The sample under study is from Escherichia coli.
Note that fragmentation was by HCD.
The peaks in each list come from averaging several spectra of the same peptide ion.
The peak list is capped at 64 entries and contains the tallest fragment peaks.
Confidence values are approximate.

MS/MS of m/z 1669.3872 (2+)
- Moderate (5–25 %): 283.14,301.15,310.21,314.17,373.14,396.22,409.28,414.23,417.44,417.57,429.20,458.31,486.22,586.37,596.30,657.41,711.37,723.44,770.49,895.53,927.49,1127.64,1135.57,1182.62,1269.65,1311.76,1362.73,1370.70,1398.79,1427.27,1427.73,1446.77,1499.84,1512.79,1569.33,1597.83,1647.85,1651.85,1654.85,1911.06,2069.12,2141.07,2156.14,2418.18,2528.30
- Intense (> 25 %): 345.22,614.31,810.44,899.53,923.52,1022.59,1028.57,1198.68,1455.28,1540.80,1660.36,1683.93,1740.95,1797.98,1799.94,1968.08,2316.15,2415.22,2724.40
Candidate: AELDGKPVIVC[Carbamidomethyl]STGIGGPSTSIAVEELAQLGIR (0.99)
Monoisotopic mass: 3336.7599 Da; Share of listed intensity explained: 70%; Source protein: Uridine phosphorylase (udp, P12758)
Assignments: 1797.98 (y18) | 1455.28 (y29^2) | 1022.59 (b10) | 614.31 (b6) | 923.52 (b9) | 1198.68 (y11) | 1540.80 (b15) | 1968.08 (y20) | 1740.95 (y17) | 1683.93 (y16) | 345.22 (y3) | 810.44 (b8) | 1028.57 (y9) | 899.53 (y8) | 2156.14 (y22) | 657.41 (y6) | 301.15 (internal-DGK) | 429.20 (b4) | 770.49 (y7) | 486.22 (b5) | 1398.79 (y13) | 586.37 (y5) | 1127.64 (y10) | 458.31 (y4) | 2069.12 (y21) | 414.23 (internal-LDGK) | 596.30 (b6-H2O) | 1427.73 (b14) | 1911.06 (y19) | 1654.85 (b17) | 1182.62 (b11) | 1597.83 (b16) | 310.21 (internal-PVI) | 1370.70 (b13) | 1499.84 (y14) | 1311.76 (y12) | 1362.73 (y27^2) | 409.28 (internal-PVIV) | 314.17 (b3) | 1446.77 (y29-NH3^2) | 1269.65 (b12) | 711.37 (b7) | 895.53 (a9)